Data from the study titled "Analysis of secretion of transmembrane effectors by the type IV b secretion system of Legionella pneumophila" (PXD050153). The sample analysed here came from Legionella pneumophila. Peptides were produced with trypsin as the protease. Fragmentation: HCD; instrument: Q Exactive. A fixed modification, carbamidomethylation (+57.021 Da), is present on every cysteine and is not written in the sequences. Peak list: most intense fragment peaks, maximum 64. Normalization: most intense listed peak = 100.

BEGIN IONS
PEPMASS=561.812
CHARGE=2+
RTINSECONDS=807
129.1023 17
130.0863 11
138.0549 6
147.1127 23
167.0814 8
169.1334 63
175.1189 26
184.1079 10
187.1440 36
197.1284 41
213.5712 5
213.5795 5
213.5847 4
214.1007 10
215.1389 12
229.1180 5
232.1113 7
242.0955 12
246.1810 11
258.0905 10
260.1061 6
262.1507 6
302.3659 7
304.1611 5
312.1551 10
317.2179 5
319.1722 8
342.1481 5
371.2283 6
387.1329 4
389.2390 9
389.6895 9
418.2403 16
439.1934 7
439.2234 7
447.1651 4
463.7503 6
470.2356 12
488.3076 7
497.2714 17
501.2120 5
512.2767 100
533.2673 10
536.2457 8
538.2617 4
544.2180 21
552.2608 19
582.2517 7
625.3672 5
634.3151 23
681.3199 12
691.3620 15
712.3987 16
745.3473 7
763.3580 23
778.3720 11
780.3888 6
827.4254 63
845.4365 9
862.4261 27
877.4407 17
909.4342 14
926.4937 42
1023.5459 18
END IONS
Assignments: 129.1023 -> y1-H2O, 130.0863 -> y1-NH3, 147.1127 -> y1, 169.1334 -> a2, 197.1284 -> b2, 246.1810 -> y2, 312.1551 -> int(PVD), 371.2283 -> y3-H2O, 389.2390 -> y3, 439.1934 -> int(VDSH), 439.2234 -> b8++, 463.7503 -> y8++, 488.3076 -> y4, 512.2767 -> y9++, 536.2457 -> int(PVDSH), 625.3672 -> y5, 712.3987 -> y6, 827.4254 -> y7, 877.4407 -> b8, 926.4937 -> y8, 1023.5459 -> y9
Possible sequences: {"VPVDSHVE[Methyl]VK": "90%"}
Modified residues: methylation on E8
Molecular formula: C50H83N13O16
Calculated mass: 1121.6081 Da
Bonds covered: 9 of 9
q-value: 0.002
Organism: Legionella pneumophila
Precursor neutral mass: 1121.609 Da